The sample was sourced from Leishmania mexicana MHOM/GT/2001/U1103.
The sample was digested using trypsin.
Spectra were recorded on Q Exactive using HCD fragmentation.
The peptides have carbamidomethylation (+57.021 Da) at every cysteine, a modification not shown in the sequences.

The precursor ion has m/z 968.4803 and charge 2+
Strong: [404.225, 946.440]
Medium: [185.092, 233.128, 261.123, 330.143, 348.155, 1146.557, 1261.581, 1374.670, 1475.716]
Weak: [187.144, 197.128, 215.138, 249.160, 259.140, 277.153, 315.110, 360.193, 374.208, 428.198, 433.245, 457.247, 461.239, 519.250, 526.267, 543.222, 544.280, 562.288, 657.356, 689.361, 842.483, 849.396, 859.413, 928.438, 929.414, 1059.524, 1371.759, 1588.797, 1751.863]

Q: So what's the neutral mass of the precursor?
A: 1934.946 Da, which is the difference m/z − 1.00728 multiplied by 2.

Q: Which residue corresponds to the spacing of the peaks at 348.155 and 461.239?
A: The peaks are 113.084 apart, matching leucine or isoleucine (L/I) with residue mass 113.084.

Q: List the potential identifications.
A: SPYLTLDSLPCGLDGATR
Est. probability: 99%
Could also be: none

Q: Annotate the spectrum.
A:
- y9+, 946.440
- y4+, 404.225
- b3+, 348.155
- y11+, 1146.557
- y14+, 1475.716
- y12+, 1261.581
- y13+, 1374.670
- b2+, 185.092
- PY internal, 261.123
- PY-CO internal, 233.128
- b3-H2O+, 330.143
- y15+, 1588.797
- y10+, 1059.524
- b5-H2O+, 544.280
- b4+, 461.239
- y9-NH3+, 929.414
- PYL internal, 374.208
- PCGLD internal, 543.222
- a4+, 433.245
- b5+, 562.288
- y7+, 689.361
- LT internal, 215.138
- y5+, 519.250
- y16+, 1751.863
- YL-CO internal, 249.160
- PCG internal, 315.110
- b8-H2O+, 859.413
- y9-H2O+, 928.438
- YL internal, 277.153
- LPCG internal, 428.198
- LT-H2O internal, 197.128
- b6-H2O+, 657.356
- LT-CO internal, 187.144
- y2-NH3+, 259.140